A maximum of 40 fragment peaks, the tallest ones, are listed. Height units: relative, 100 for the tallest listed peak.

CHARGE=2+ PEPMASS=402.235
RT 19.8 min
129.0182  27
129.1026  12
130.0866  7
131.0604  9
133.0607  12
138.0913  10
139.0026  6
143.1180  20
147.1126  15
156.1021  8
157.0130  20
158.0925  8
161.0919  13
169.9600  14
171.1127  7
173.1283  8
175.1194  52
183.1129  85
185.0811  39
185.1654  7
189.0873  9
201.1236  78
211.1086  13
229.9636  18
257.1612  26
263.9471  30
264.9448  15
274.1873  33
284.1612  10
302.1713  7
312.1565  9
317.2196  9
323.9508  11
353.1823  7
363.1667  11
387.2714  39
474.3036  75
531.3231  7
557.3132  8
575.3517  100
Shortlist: {"EVTSLVR": 0.99}
Mods: none
Formula: C34H62N10O12
Theoretical neutral mass: 802.4549 Da
Intensity explained: 52%
Bond coverage: 5 of 6
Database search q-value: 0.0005
Protein: glucan 1,3-beta-glucosidase (AFUA_1G11460, Q4WSV9)
Observed mass: 802.455 Da
Order not fixed by the main ion series: E1-V2
Peaks accounted for: y1 +R at 175.12; y2 +V at 274.19; y3 +L at 387.27; y4 +S at 474.30; y5 +T at 575.35; y1-NH3 at 158.09; y2-NH3 at 257.16; b2-H2O at 211.11; b3-H2O at 312.16; a2 at 201.12; a3 at 302.17; internal TS-CO at 161.09; internal TS at 189.09

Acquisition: Conditions of this sample: material: resting conidia. For digestion, trypsin was used. Tandem mass spectra were obtained on Q Exactive.